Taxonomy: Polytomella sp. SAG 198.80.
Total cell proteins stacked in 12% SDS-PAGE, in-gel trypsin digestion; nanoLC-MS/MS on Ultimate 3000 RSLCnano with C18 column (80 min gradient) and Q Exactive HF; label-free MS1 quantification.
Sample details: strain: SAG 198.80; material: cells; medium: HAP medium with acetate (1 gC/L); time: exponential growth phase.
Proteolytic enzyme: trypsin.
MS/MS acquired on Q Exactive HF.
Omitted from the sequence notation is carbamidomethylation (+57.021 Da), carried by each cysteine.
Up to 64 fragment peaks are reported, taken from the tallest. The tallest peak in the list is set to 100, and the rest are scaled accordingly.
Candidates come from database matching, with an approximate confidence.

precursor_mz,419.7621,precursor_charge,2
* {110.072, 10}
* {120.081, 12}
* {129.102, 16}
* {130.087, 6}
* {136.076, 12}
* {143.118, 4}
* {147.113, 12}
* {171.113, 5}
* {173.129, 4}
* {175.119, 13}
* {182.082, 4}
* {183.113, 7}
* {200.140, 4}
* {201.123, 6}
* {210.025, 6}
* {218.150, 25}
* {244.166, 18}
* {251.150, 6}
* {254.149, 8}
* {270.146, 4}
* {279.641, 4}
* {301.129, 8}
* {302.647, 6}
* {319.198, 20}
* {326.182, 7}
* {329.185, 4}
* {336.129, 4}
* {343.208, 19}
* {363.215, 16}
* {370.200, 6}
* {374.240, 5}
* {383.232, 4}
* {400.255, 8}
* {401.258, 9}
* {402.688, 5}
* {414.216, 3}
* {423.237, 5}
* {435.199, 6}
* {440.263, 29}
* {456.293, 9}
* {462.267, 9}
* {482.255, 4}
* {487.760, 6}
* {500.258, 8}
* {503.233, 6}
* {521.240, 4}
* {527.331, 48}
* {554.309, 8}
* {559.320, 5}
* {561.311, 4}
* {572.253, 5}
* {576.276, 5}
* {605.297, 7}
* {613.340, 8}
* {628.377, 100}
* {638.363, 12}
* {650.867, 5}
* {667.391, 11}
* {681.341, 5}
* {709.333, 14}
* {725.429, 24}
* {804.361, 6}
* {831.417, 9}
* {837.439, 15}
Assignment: LPTAIPAR
ID confidence: very high, 99%
Modifications: none; Formula: C38H67N11O10; Monoisotopic mass: 837.5072 Da; Precursor error: +2.9 ppm; Bonds covered: 6 of 7; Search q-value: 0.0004; Source protein: BP28 C-terminal domain-containing protein (PPAR00522_LOCUS15486, A0A7S0VEI4); Measured neutral mass: 837.510 Da
Fragment assignments:
* {110.072, 10} "?"
* {120.081, 12} "?"
* {129.102, 16} "?"
* {130.087, 6} "?"
* {136.076, 12} "?"
* {143.118, 4} "?"
* {147.113, 12} "?"
* {171.113, 5} "?"
* {173.129, 4} "?"
* {175.119, 13} "y(1)"
* {182.082, 4} "?"
* {183.113, 7} "?"
* {200.140, 4} "?"
* {201.123, 6} "?"
* {210.025, 6} "?"
* {218.150, 25} "?"
* {244.166, 18} "?"
* {251.150, 6} "?"
* {254.149, 8} "?"
* {270.146, 4} "internal-PTA"
* {279.641, 4} "?"
* {301.129, 8} "?"
* {302.647, 6} "?"
* {319.198, 20} "?"
* {326.182, 7} "y(3)-NH3"
* {329.185, 4} "?"
* {336.129, 4} "?"
* {343.208, 19} "y(3)"
* {363.215, 16} "y(7) 2+"
* {370.200, 6} "?"
* {374.240, 5} "?"
* {383.232, 4} "b(4)"
* {400.255, 8} "?"
* {401.258, 9} "?"
* {402.688, 5} "?"
* {414.216, 3} "?"
* {423.237, 5} "?"
* {435.199, 6} "?"
* {440.263, 29} "?"
* {456.293, 9} "y(4)"
* {462.267, 9} "?"
* {482.255, 4} "?"
* {487.760, 6} "?"
* {500.258, 8} "?"
* {503.233, 6} "?"
* {521.240, 4} "?"
* {527.331, 48} "y(5)"
* {554.309, 8} "?"
* {559.320, 5} "?"
* {561.311, 4} "?"
* {572.253, 5} "?"
* {576.276, 5} "?"
* {605.297, 7} "?"
* {613.340, 8} "?"
* {628.377, 100} "y(6)"
* {638.363, 12} "?"
* {650.867, 5} "?"
* {667.391, 11} "?"
* {681.341, 5} "?"
* {709.333, 14} "?"
* {725.429, 24} "y(7)"
* {804.361, 6} "?"
* {831.417, 9} "?"
* {837.439, 15} "?"